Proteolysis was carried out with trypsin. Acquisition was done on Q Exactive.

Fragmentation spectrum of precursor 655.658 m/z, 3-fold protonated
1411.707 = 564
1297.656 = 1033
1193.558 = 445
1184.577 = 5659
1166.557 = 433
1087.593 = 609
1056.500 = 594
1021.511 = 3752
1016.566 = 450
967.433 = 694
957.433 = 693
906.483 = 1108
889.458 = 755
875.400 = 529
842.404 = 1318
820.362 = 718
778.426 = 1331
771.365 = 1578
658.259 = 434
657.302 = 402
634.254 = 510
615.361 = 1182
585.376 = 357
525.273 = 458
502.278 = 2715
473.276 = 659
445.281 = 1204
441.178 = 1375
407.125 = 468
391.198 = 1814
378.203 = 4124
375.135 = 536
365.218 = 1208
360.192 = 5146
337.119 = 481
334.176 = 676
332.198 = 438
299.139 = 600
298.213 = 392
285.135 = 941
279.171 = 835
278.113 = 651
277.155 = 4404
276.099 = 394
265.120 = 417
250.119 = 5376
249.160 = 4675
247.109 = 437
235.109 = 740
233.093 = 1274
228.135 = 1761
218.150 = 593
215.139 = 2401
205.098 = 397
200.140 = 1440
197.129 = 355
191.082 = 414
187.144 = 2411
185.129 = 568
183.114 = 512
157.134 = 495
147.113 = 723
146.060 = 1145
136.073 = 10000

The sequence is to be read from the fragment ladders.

Given a precursor m/z of 655.658 and a charge of 3+, the neutral mass equals 1963.952 Da.

For the y series, read from the C-terminus and start from water plus a proton (19.018):
y1 147.113: +128.095 = K
y2 218.150: +71.037 = A
y3 365.218: +147.068 = F
y4 502.278: +137.060 = H
y5 615.361: +113.083 = L/I
y6 778.426: +163.065 = Y
y7 906.483: +128.057 = Q
y8 1021.511: +115.028 = D
y9 1184.577: +163.066 = Y
y10 1297.656: +113.079 = L/I
y11 1411.707: +114.051 = N
MH+ - last y ion: 553.25 = residues not identified by this step

b ladder (N-terminus first), start = proton (1.007):
b2 278.113: +277.106 = a mass that would fit N + Y
b3 441.178: +163.065 = Y

b 441.178 plus y 1411.707 differs from the neutral mass plus two protons by 113.08 = L/I

So far the sequence reads [277.106]YLNLYDQYLHFAK, with masses in place of the unread parts. L = Leu or Ile.

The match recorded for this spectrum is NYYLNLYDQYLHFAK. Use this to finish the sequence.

NY accounts for the 277.106 gap (calc. 277.106).
Total: 1963.947 Da calculated, 1963.952 Da from the precursor.

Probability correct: 0.99
Peak labels: 147.113 = y1; 218.150 = y2; 365.218 = y3; 183.114 = y3++; 502.278 = y4; 615.361 = y5; 778.426 = y6; 906.483 = y7; 1021.511 = y8; 1184.577 = y9; 1297.656 = y10; 1411.707 = y11; 278.113 = b2; 441.178 = b3; 200.140 = y2-H2O; 889.458 = y7-NH3; 1166.557 = y9-H2O; 250.119 = a2; 228.135 = int(LN); 249.160 = int(YL-CO); 277.155 = int(YL); 285.135 = int(HF); 391.198 = int(YLN); 136.073 = Imm-Y